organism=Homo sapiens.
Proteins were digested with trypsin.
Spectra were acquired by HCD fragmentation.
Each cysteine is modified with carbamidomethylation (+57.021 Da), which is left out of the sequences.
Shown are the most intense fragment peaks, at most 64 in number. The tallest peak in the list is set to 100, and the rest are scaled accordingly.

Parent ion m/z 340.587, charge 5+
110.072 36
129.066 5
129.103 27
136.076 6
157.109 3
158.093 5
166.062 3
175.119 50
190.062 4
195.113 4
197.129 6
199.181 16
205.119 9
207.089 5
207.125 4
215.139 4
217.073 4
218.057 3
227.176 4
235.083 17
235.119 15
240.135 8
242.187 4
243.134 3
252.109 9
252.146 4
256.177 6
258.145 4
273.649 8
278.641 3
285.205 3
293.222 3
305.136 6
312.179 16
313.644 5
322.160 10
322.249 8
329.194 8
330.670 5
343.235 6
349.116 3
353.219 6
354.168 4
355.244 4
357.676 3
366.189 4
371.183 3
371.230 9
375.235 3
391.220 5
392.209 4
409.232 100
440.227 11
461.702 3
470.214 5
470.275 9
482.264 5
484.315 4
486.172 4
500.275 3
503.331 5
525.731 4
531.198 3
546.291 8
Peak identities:
409.232 → y3
175.119 → y1
110.072 → Imm-H
199.181 → a2
312.179 → y2
235.119 → int. HP
322.160 → y5-NH3++
252.109 → int. NH
205.119 → y3++
371.230 → int. LKE
273.649 → y4++
240.135 → int. KE-H2O
546.291 → y4
353.219 → int. LKE-H2O
330.670 → y5++
158.093 → y1-NH3
391.220 → y3-H2O
484.315 → b4
215.139 → int. EL-CO
207.125 → int. HP-CO
227.176 → b2
242.187 → int. LK
258.145 → int. KE
366.189 → y6++
392.209 → y3-NH3
357.676 → y6-NH3++
500.275 → int. KELE
157.109 → y1-H2O
243.134 → int. EL
Best match: LLKELEQNANHPHR
ID confidence: firm, 99%
PTMs: none
Share of listed intensity explained: 64%
Bonds covered: 8 of 13
From protein: BAG family molecular chaperone regulator 5 (BAG5, Q9UL15)
Residues: 78-91
Protein's organism: Homo sapiens
Order not shown by the fragments: K3-E4, L5-N8